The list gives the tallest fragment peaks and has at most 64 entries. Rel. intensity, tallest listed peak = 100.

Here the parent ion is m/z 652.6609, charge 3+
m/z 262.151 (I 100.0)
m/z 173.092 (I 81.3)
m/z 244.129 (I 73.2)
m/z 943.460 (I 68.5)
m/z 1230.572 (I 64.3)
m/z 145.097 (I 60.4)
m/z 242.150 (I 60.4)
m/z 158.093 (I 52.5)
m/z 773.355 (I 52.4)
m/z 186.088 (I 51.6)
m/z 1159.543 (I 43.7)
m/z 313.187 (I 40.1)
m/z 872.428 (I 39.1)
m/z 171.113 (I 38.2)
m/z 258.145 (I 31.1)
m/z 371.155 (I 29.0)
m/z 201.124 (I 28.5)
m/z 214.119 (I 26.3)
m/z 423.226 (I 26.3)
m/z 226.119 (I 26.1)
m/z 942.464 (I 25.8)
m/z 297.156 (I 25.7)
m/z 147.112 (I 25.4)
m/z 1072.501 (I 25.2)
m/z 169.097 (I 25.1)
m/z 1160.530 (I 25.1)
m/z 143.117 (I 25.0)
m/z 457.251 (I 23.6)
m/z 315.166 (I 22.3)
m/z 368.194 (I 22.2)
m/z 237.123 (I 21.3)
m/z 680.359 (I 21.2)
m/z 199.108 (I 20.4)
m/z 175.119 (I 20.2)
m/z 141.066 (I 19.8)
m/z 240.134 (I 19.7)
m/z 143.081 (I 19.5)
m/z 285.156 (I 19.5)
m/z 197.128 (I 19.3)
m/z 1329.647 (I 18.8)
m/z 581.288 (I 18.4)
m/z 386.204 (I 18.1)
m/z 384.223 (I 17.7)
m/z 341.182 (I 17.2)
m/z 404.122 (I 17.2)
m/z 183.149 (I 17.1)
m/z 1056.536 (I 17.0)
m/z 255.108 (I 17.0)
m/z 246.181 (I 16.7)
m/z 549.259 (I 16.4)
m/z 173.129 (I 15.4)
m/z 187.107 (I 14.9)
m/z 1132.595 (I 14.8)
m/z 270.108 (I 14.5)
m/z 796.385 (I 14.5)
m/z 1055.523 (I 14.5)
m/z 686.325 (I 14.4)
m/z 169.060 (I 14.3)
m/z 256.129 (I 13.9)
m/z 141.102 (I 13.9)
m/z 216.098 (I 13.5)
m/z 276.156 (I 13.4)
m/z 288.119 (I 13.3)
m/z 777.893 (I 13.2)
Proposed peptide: TAAAAVAAVASEAVSHTADSR - near certain, 99%
PTMs: none
Theoretical neutral mass: 1954.9708 Da
Mass error: -5.1 ppm
Share of listed intensity explained: 67%
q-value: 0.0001
Species: Madurella mycetomatis
Precursor neutral mass: 1954.961 Da
Order taken from the database: T1-A2, V6-A8, T17-D19
Labelled peaks: 175.119 -> y1 | 262.151 -> y2 | 549.259 -> y5 | 686.325 -> y6 | 773.355 -> y7 | 872.428 -> y8 | 943.460 -> y9 | 1072.501 -> y10 | 1159.543 -> y11 | 1230.572 -> y12 | 1329.647 -> y13 | 173.092 -> b2 | 244.129 -> b3 | 315.166 -> b4 | 386.204 -> b5 | 158.093 -> y1-NH3 | 216.098 -> y4-NH3²⁺ | 226.119 -> b3-H2O | 297.156 -> b4-H2O | 368.194 -> b5-H2O | 145.097 -> a2 | 143.081 -> int AA | 143.117 -> int AV-CO | 169.097 -> int VS-H2O | 171.113 -> int AV | 187.107 -> int VS | 214.119 -> int AAA | 240.134 -> int VAS-H2O | 242.150 -> int AAV | 258.145 -> int VAS | 270.108 -> int ASE-H2O | 285.156 -> int AAAA | 288.119 -> int ASE | 313.187 -> int AAAV

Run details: Taxonomy: Madurella mycetomatis. The digest was prepared with trypsin. The spectra come from Q Exactive, and fragmentation was by HCD.